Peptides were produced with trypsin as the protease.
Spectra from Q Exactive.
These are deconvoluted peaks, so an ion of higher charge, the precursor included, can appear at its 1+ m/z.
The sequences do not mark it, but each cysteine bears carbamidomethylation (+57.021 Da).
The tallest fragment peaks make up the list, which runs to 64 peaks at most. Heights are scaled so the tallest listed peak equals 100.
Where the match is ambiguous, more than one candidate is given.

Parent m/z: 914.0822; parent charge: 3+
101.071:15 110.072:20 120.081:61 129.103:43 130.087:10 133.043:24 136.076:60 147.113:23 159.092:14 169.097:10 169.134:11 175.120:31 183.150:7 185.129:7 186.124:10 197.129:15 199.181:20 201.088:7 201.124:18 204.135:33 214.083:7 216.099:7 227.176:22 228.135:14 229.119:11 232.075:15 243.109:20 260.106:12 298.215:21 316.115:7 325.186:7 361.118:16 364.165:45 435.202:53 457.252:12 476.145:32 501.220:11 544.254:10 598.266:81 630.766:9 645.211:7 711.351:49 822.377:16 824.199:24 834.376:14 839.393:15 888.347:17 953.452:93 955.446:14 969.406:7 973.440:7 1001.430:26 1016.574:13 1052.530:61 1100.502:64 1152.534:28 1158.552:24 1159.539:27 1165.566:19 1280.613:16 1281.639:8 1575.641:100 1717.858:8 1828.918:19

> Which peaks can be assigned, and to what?
* 147.113 = y1 +K
* 204.135 = y2 +G
* 364.165 = y3 +C
* 435.202 = y4 +A
* 598.266 = y5 +Y
* 711.351 = y6 +I
* 953.452 = y8 +NQ
* 1052.530 = y9 +V
* 544.254 = b4
* 888.347 = b7 +NDD
* 1001.430 = b8 +I
* 501.220 = b8++
* 1100.502 = b9 +V
* 630.766 = b10++ +C
* 1575.641 = b13 +AED
* 129.103 = y1-H2O
* 130.087 = y1-NH3
* 186.124 = y2-H2O
* 822.377 = y7-NH3
* 973.440 = a8
* 201.088 = int. AE
* 201.124 = int. DI-CO
* 229.119 = int. DI
* 232.075 = int. CA
* 243.109 = int. NQ
* 260.106 = int. VC
* 316.115 = int. AED
* 361.118 = int. CAE
* 476.145 = int. CAED
* 101.071 = Imm-Q
* 110.072 = Imm-H
* 133.043 = Imm-C(cam)
* 136.076 = Imm-Y

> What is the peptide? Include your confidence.
DKYHNDDIVCAEDIVNQIYACGK [confident, 99%]

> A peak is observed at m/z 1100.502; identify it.
m/z 1100.502 is identified as b9, representing the first 9 residues (DKYHNDDIV), charge 1+.

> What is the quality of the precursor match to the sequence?
The error is -0.8 ppm relative to the theoretical m/z of 914.0829.